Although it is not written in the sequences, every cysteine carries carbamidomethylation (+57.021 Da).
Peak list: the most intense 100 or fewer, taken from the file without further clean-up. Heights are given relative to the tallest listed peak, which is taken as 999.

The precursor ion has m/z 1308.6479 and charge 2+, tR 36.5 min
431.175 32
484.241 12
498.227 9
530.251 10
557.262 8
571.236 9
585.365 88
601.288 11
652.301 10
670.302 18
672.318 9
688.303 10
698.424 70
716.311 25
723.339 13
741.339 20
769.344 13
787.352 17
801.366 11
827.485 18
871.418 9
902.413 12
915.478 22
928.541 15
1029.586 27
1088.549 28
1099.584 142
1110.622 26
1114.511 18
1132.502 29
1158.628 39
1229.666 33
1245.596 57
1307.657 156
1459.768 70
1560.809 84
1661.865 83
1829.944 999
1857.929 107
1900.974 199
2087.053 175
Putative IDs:
1. AT(fo)TEVGEAPATTTEAETTELPEIVK 0.30
2. ATT(fo)EVGEAPATTTEAETTELPEIVK 0.30
3. (fo)-ATTEVGEAPATTTEAETTELPEIVK 0.25
The fragments leave the site open.
Assignments, taking the likeliest candidate: y17 (1829.944); y18 (1900.974); y20 (2087.053); y5 (585.365); y14 (1560.809); y15 (1661.865); y13 (1459.768); y10 (1158.628); y11 (1229.666); b4 (431.175); y9 (1029.586); b7 (716.311); y17++ (915.478); y7 (827.485); b8 (787.352); y8 (928.541); b8-H2O (769.344); int(PATTTE) (601.288); b5 (530.251)

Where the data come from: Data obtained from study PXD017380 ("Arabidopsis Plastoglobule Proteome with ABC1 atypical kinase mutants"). The sample was prepared from Arabidopsis thaliana. Recorded for this sample: strain: Col-0; time: 2.5 weeks growth; medium: soil, 16 hour photoperiod. Proteins were proteolysed with trypsin. Instrument | Q Exactive.